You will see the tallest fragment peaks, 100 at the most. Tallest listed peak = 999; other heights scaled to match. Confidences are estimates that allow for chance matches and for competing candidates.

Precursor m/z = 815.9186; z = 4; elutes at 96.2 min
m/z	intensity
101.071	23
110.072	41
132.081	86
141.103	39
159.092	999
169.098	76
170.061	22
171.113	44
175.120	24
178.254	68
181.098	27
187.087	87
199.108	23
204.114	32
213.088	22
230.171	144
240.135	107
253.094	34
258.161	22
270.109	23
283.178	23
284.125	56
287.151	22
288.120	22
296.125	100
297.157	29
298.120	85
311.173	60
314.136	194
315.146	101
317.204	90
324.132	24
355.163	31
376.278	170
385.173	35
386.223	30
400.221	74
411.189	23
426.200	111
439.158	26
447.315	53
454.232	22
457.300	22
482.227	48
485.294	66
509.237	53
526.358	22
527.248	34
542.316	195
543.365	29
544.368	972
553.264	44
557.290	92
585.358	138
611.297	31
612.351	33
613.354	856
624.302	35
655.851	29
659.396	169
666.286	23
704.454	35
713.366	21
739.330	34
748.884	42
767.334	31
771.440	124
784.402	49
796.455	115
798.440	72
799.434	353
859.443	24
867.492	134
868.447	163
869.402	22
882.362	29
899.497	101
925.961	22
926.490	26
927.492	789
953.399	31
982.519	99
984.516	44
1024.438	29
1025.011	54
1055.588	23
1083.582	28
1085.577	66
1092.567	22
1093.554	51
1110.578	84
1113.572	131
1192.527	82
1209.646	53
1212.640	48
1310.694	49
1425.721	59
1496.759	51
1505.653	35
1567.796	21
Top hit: (tmt)-SPAGAWQWVPTDPAAADTVQDAHDPAK(tmt) (confidence 99%)
Precursor error: +4.6 ppm
Explained intensity: 86%
Backbone bonds with an ion: 23 of 26
Measured neutral mass: 3259.645 Da
Order not fixed by the main ion series: P2-A3, P10-T11, P13-A14
Fragment assignments: immonium W = 159.092, y3 = 544.368, b5 = 613.354, b7 = 927.492, b6 = 799.434, b4 = 542.316, int. PTD = 314.136, y1 = 376.278, y4 = 659.396, y15++ = 868.447, tag ion = 230.171, a5 = 585.358, y6 = 867.492, b8 = 1113.572, a6 = 771.440, y5 = 796.455, int. PAAAD = 426.200, int. PAA = 240.135, a7 = 899.497, int. WQ = 315.146, int. PTD-H2O = 296.125, y7 = 982.519, b1 = 317.204, y8 = 1110.578, int. PA = 169.098, b3 = 485.294, a8 = 1085.577, int. PAAA = 311.173, y11 = 1425.721, int. DPA = 284.125, y18++ = 1025.011, y9 = 1209.646, y2 = 447.315, y8-NH3 = 1093.554, y12 = 1496.759, y13++ = 784.402, y10 = 1310.694, int. PTDPA = 482.227, b9 = 1212.640, int. PT-CO = 171.113, int. PTDPAA = 553.264, y12++ = 748.884, immonium H = 110.072, int. PA-CO = 141.103, int. TDPA = 385.173, int. HD = 253.094, int. PAAADT = 527.248, int. PAGAWQ = 611.297, int. DPAA = 355.163, int. PAGA = 297.157, y10++ = 655.851, int. PT-H2O = 181.098, int. DAHD = 439.158, y15-H2O++ = 859.443, int. DAH = 324.132, int. PT = 199.108, immonium Q = 101.071, int. PTDP = 411.189, int. ADT-H2O = 270.109, y16++ = 925.961, int. DP = 213.088, y8-H2O = 1092.567, int. WQ-CO = 287.151, y3-H2O = 526.358, a3 = 457.300, int. ADT = 288.120, y11++ = 713.366, y13 = 1567.796

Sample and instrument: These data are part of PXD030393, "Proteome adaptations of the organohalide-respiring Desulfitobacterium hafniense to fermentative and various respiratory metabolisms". The specimen is from Desulfitobacterium hafniense DCB-2. The sample: strain: DCB-2; material: cells; extract: OFF-Gel peptide fraction; fraction: 01. Cleavage enzyme: trypsin. Note that the data were acquired on Orbitrap Fusion Lumos with HCD fragmentation.